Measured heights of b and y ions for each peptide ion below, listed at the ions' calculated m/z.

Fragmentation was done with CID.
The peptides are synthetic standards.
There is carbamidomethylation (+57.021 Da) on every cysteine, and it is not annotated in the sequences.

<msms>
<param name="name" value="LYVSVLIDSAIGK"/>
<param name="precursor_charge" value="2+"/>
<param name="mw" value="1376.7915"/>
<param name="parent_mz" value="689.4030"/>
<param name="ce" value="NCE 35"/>
<masses>204.134 277.155 317.218 352.203 376.223 388.255 458.279 463.255 475.287 551.329 562.324 590.314 632.861 675.408 703.398 788.492 816.483 903.519 915.551 990.551 1002.583 1061.588 1101.651 1174.672 1231.693 1264.715</masses>
<heights>0.065 0.174 0.070 0.001 0.080 0.062 0.003 0.060 0.144 0.039 0.198 0.403 0.018 0.206 0.542 0.152 1.000 0.097 0.148 0.040 0.470 0.074 0.376 0.300 0.025 0.007</heights>
<label>"y2" "b2" "y3" "y7^2" "b3" "y4" "y9^2" "b4" "y5" "y11^2" "b5" "y6" "y12^2" "b6" "y7" "b7" "y8" "b8" "y9" "b9" "y10" "b10" "y11" "b11" "b12" "y12"</label>
</msms>

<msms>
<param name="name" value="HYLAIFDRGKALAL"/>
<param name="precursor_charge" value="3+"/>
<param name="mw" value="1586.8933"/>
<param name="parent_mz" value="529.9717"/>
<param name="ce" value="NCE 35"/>
<masses>203.139 243.129 258.181 299.671 301.130 316.223 364.742 373.205 387.260 414.214 422.256 430.719 485.251 508.769 537.280 552.332 572.377 587.851 598.335 601.327 636.846 644.393 693.388 725.924 728.478 728.907 745.403 843.505 860.430 990.573 1016.531 1073.553 1103.657 1174.694 1201.648 1272.685 1287.778</masses>
<heights>0.058 0.008 0.005 0.011 0.342 0.011 0.155 0.017 0.021 0.053 0.015 0.062 0.161 0.061 0.009 0.060 0.019 0.226 0.120 0.156 0.310 1.000 0.302 0.887 0.142 0.142 0.012 0.020 0.097 0.034 0.005 0.002 0.011 0.011 0.001 0.001 0.001</heights>
<label>"y2" "b4^2" "y5^2" "b5^2" "b2" "y3" "y7^2" "b6^2" "y4" "b3" "y8^2" "b7^2" "b4" "b8^2" "b9^2" "y10^2" "y6" "y11^2" "b5" "b10^2" "b11^2" "y12^2" "b12^2" "y13^2" "y7" "b13^2" "b6" "y8" "b7" "y9" "b8" "b9" "y10" "y11" "b10" "b11" "y12"</label>
</msms>

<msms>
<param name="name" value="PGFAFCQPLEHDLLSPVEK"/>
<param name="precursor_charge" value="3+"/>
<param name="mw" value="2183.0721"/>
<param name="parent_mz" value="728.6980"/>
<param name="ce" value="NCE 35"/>
<masses>276.155 280.158 302.150 373.187 375.224 450.755 472.277 519.285 520.255 559.309 583.806 640.348 642.795 672.393 680.286 688.875 700.309 752.904 756.851 785.477 808.345 813.393 832.919 856.909 900.504 905.397 905.435 906.453 941.972 954.969 1015.506 1018.482 1019.491 1037.563 1044.017 1147.524 1166.605 1279.689 1284.583 1376.742 1399.610 1504.801 1512.694 1625.778 1664.831 1712.810 1811.900 1882.937</masses>
<heights>0.038 0.001 0.142 0.167 0.016 0.004 0.145 0.193 0.185 0.220 0.038 0.024 0.150 0.156 0.110 0.417 0.237 0.028 0.090 0.184 0.131 0.087 0.519 0.082 0.194 0.031 0.031 1.000 0.648 0.042 0.409 0.043 0.135 0.141 0.495 0.136 0.054 0.009 0.002 0.103 0.003 0.002 0.001 0.004 0.003 0.007 0.002 0.001</heights>
<label>"y2" "y5^2" "b3" "b4" "y3" "y8^2" "y4" "y9^2" "b5" "y5" "y10^2" "y11^2" "b11^2" "y6" "b6" "y12^2" "b12^2" "y13^2" "b13^2" "y7" "b7" "b14^2" "y14^2" "b15^2" "y8" "b8" "b16^2" "y15^2" "y16^2" "b17^2" "y17^2" "b9" "b18^2" "y9" "y18^2" "b10" "y10" "y11" "b11" "y12" "b12" "y13" "b13" "b14" "y14" "b15" "y15" "y16"</label>
</msms>

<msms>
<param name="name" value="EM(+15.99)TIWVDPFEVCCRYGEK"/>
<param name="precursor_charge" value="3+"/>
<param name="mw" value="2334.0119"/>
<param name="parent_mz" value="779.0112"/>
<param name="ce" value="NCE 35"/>
<masses>276.155 277.085 326.674 333.177 378.133 486.705 491.217 496.240 536.239 600.760 652.341 674.295 677.296 722.821 812.372 829.869 891.392 920.397 972.403 1001.928 1030.439 1071.471 1094.960 1200.514 1264.555 1347.582</masses>
<heights>0.005 0.021 0.003 0.004 0.011 0.006 0.039 0.007 0.016 0.015 0.007 0.021 0.021 0.384 0.012 1.000 0.017 0.008 0.024 0.006 0.348 0.019 0.005 0.009 0.001 0.001</heights>
<label>"y2" "b2" "y5^2" "y3" "b3" "y7^2" "b4" "y4" "y8^2" "y9^2" "y5" "y10^2" "b5" "y11^2" "y6" "y13^2" "b7" "b14^2" "y7" "b15^2" "b16^2" "y8" "b17^2" "y9" "b10" "y10"</label>
</msms>

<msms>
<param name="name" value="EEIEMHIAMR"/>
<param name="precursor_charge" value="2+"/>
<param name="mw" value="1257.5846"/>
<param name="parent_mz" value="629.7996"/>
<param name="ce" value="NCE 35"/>
<masses>175.119 259.092 306.159 314.173 372.177 377.197 379.694 385.163 441.705 444.215 477.223 490.281 500.757 501.219 542.744 565.278 627.340 758.380 769.319 882.403 887.423 953.440 1000.507 1084.480 1129.549</masses>
<heights>0.002 0.134 0.106 0.056 0.051 0.503 0.136 0.019 0.006 0.110 0.006 0.476 1.000 1.000 0.018 0.165 0.002 0.692 0.182 0.237 0.651 0.096 0.229 0.091 0.006</heights>
<label>"y1" "b2" "y2" "y5^2" "b3" "y3" "y6^2" "b6^2" "b7^2" "y7^2" "b8^2" "y4" "y8^2" "b4" "b9^2" "y9^2" "y5" "y6" "b6" "b7" "y7" "b8" "y8" "b9" "y9"</label>
</msms>

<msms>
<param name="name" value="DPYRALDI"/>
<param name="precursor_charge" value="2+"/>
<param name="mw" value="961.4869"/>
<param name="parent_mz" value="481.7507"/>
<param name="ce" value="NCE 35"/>
<masses>213.087 247.129 266.629 294.179 302.148 358.690 360.213 375.711 376.150 416.203 424.237 431.250 532.251 587.351 603.289 716.373 750.414 831.400 847.467</masses>
<heights>0.057 0.579 0.003 0.003 0.006 0.085 0.102 0.117 0.117 0.988 0.233 0.074 0.140 0.125 0.120 1.000 0.165 0.636 0.004</heights>
<label>"b2" "y2" "b4^2" "y5^2" "b5^2" "b6^2" "y3" "y6^2" "b3" "b7^2" "y7^2" "y4" "b4" "y5" "b5" "b6" "y6" "b7" "y7"</label>
</msms>

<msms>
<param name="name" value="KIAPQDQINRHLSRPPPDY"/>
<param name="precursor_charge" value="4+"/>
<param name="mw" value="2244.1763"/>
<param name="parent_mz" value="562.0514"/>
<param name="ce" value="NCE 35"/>
<masses>182.081 242.186 269.671 297.108 313.223 327.184 361.186 388.888 391.214 394.161 410.276 413.219 416.203 434.574 451.234 472.269 472.745 488.928 491.214 504.777 531.615 538.335 541.275 582.828 585.664 588.266 612.643 618.015 619.325 644.994 650.366 651.357 653.362 668.673 676.347 688.708 706.368 732.889 744.367 751.415 781.420 796.918 829.466 831.400 854.432 894.504 918.461 926.519 944.484 966.987 1008.547 1081.542 1164.648</masses>
<heights>0.109 0.020 0.008 0.036 0.037 0.016 0.002 0.006 0.016 0.025 0.027 0.014 0.009 0.062 0.006 0.100 0.091 0.036 0.035 0.003 0.160 0.042 0.047 0.018 0.047 0.151 0.041 0.057 0.026 0.254 0.092 0.266 0.106 0.365 0.223 1.000 0.866 0.248 0.033 0.024 0.026 0.109 0.011 0.159 0.149 0.003 0.017 0.004 0.036 0.106 0.003 0.003 0.001</heights>
<label>"y1" "b2" "b5^2" "y2" "b3" "b6^2" "y9^3" "b10^3" "b7^2" "y3" "b4" "y10^3" "y7^2" "b11^3" "y11^3" "b12^3" "y8^2" "y12^3" "y4" "b9^2" "y13^3" "b5" "y9^2" "b10^2" "b15^3" "y5" "y15^3" "b16^3" "y10^2" "y16^3" "b17^3" "b11^2" "b6" "y17^3" "y11^2" "b18^3" "y18^3" "y12^2" "y6" "b13^2" "b7" "y13^2" "b14^2" "y7" "y14^2" "b8" "y15^2" "b16^2" "y8" "y16^2" "b9" "y9" "b10"</label>
</msms>

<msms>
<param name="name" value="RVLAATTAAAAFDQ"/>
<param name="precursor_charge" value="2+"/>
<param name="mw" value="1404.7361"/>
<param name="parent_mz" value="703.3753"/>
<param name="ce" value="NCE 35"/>
<masses>256.177 262.103 357.219 369.261 392.737 409.172 428.256 440.298 463.775 480.209 499.293 511.335 551.246 572.827 612.383 622.283 630.341 693.320 713.430 784.468 794.368 855.505 895.416 926.542 966.453 997.579 1037.490 1144.647 1150.574 1259.674</masses>
<heights>0.013 0.181 0.009 0.058 0.045 0.289 0.130 0.086 0.390 0.291 0.603 0.151 0.245 0.220 0.189 0.276 0.446 0.108 0.120 0.412 0.085 0.567 0.086 0.890 0.041 1.000 0.049 0.468 0.016 0.206</heights>
<label>"b2" "y2" "b7^2" "b3" "b8^2" "y3" "b9^2" "b4" "b10^2" "y4" "b11^2" "b5" "y5" "b12^2" "b6" "y6" "b13^2" "y7" "b7" "b8" "y8" "b9" "y9" "b10" "y10" "b11" "y11" "b12" "y12" "b13"</label>
</msms>

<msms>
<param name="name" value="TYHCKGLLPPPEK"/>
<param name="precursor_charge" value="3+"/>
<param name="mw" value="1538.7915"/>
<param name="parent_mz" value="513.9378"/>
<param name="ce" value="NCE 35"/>
<masses>147.113 187.108 235.634 265.118 276.155 284.160 340.703 345.655 373.208 374.166 402.177 425.755 430.708 470.261 487.250 535.776 562.208 567.314 569.818 584.303 632.829 638.348 680.398 690.303 697.350 719.879 747.324 793.482 850.503 860.408 973.492 978.598 1070.545 1138.629 1275.688</masses>
<heights>0.005 0.001 0.006 0.033 0.004 0.190 0.054 0.017 0.021 0.009 0.052 0.355 0.141 0.092 1.000 0.043 0.010 0.617 0.062 0.015 0.009 0.222 0.065 0.028 0.110 0.013 0.009 0.007 0.013 0.037 0.080 0.004 0.001 0.001 0.001</heights>
<label>"y1" "y3^2" "y4^2" "b2" "y2" "y5^2" "y6^2" "b5^2" "y3" "b6^2" "b3" "y8^2" "b7^2" "y4" "b8^2" "b9^2" "b4" "y5" "y10^2" "b10^2" "b11^2" "y11^2" "y6" "b5" "b12^2" "y12^2" "b6" "y7" "y8" "b7" "b8" "y9" "b9" "y10" "y11"</label>
</msms>

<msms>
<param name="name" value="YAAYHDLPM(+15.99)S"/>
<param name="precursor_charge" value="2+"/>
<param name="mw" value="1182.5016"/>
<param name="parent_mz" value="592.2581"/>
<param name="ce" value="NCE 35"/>
<masses>235.108 253.085 306.145 350.138 358.158 417.693 463.222 466.219 469.208 475.208 510.726 539.737 578.249 606.267 715.308 721.294 834.378 878.371 931.431 949.408 1020.445 1078.466</masses>
<heights>0.036 0.032 0.009 0.629 0.001 0.001 0.021 0.032 0.008 0.025 0.003 0.907 0.006 0.017 0.016 0.028 1.000 0.029 0.058 0.083 0.006 0.007</heights>
<label>"b2" "y2" "b3" "y3" "y6^2" "b7^2" "y4" "b8^2" "b4" "y8^2" "y9^2" "b9^2" "y5" "b5" "y6" "b6" "b7" "y7" "b8" "y8" "y9" "b9"</label>
</msms>

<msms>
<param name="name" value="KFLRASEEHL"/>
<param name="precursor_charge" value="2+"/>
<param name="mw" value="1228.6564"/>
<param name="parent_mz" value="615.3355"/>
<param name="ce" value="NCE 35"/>
<masses>269.161 276.171 343.161 352.216 389.255 398.203 416.737 421.212 477.754 481.259 527.246 545.356 549.788 551.288 616.393 685.315 703.425 832.468 841.416 954.500 961.510 1098.569 1101.569</masses>
<heights>0.089 0.008 0.004 0.006 0.015 0.063 0.006 0.010 0.017 0.034 0.157 0.039 1.000 0.137 0.001 0.046 0.026 0.222 0.028 0.060 0.269 0.012 0.056</heights>
<label>"y2" "b2" "y6^2" "b6^2" "b3" "y3" "b7^2" "y7^2" "y8^2" "b8^2" "y4" "b4" "b9^2" "y9^2" "b5" "y6" "b6" "b7" "y7" "y8" "b8" "b9" "y9"</label>
</msms>

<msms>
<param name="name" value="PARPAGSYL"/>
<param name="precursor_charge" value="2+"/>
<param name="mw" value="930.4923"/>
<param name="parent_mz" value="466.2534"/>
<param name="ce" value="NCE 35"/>
<masses>132.102 169.097 247.148 275.658 295.165 319.174 325.198 382.197 382.208 400.706 422.251 439.219 493.288 510.256 550.310 607.309 637.342 763.410 800.405 834.447</masses>
<heights>0.008 0.027 0.001 0.018 0.210 0.057 0.171 0.016 0.016 1.000 0.011 0.011 0.058 0.001 0.078 0.153 0.448 0.076 0.470 0.041</heights>
<label>"y1" "b2" "b5^2" "b6^2" "y2" "b7^2" "b3" "y3" "y7^2" "b8^2" "b4" "y4" "b5" "y5" "b6" "y6" "b7" "y7" "b8" "y8"</label>
</msms>

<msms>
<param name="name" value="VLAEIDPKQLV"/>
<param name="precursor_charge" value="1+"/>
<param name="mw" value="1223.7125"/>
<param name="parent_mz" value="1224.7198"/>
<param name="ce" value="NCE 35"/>
<masses>359.229 413.239 487.324 526.324 584.377 641.350 699.404 738.403 812.488 866.498 941.530 994.557 1012.567 1107.641 1125.651</masses>
<heights>0.006 0.015 0.028 0.026 1.000 0.140 0.046 0.008 0.038 0.055 0.044 0.324 0.062 0.602 0.074</heights>
<label>"y3" "b4" "y4" "b5" "y5" "b6" "y6" "b7" "y7" "b8" "y8" "b9" "y9" "b10" "y10"</label>
</msms>

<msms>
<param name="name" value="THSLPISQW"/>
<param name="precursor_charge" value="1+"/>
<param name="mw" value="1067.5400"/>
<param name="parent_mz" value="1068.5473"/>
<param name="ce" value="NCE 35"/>
<masses>326.146 333.156 420.188 439.230 533.272 536.283 630.325 649.367 736.399 743.409 830.441 864.457 967.500</masses>
<heights>0.003 0.020 0.058 0.051 0.003 0.004 1.000 0.137 0.056 0.203 0.060 0.623 0.024</heights>
<label>"b3" "y2" "y3" "b4" "y4" "b5" "y5" "b6" "b7" "y6" "y7" "b8" "y8"</label>
</msms>